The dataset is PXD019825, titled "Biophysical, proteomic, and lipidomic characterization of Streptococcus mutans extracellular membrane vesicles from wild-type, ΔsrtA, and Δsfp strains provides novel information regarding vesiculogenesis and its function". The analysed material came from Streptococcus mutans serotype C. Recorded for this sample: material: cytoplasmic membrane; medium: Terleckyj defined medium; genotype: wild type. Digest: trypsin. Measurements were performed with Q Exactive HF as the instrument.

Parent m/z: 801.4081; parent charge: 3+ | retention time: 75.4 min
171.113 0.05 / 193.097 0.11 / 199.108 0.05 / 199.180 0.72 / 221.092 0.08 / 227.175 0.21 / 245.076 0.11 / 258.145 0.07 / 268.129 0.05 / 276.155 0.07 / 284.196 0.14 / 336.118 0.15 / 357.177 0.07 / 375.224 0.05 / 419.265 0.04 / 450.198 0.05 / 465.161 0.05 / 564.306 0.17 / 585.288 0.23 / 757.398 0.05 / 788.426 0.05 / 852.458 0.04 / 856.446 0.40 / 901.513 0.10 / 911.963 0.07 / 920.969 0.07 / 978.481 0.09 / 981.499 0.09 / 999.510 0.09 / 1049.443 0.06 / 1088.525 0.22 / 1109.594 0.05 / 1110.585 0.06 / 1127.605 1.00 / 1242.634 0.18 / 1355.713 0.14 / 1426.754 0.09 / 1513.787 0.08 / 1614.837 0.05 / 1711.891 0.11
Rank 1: IIGYDEPTSALDPELRQEVEK - 99%
Elemental formula: C105H168N26O38
Precursor mass error: +0.5 ppm
Matched intensity: 92%
Backbone bonds with an ion: 15 of 20
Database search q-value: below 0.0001
Taxon: Streptococcus mutans
Neutral mass: 2401.202 Da
Stretches of unproven order: P13-E14, R16-E18, E20-K21
Ion assignments:
- 171.113: internal IG
- 193.097: internal GY-28
- 199.108: internal PT
- 199.180: a2
- 221.092: internal GY
- 227.175: b2
- 245.076: internal DE
- 258.145: y2-18
- 276.155: y2
- 284.196: b3
- 336.118: internal GYD
- 357.177: internal QEV
- 375.224: y3
- 465.161: internal GYDE
- 564.306: y9(2+)
- 585.288: internal PTSALD
- 757.398: y13(2+)
- 788.426: y6
- 856.446: y15(2+)
- 901.513: y7
- 911.963: y16-18(2+)
- 920.969: y16(2+)
- 978.481: y17(2+)
- 1088.525: y19(2+)
- 1109.594: y9-18
- 1110.585: y9-17
- 1127.605: y9
- 1242.634: y10
- 1355.713: y11
- 1426.754: y12
- 1513.787: y13
- 1614.837: y14
- 1711.891: y15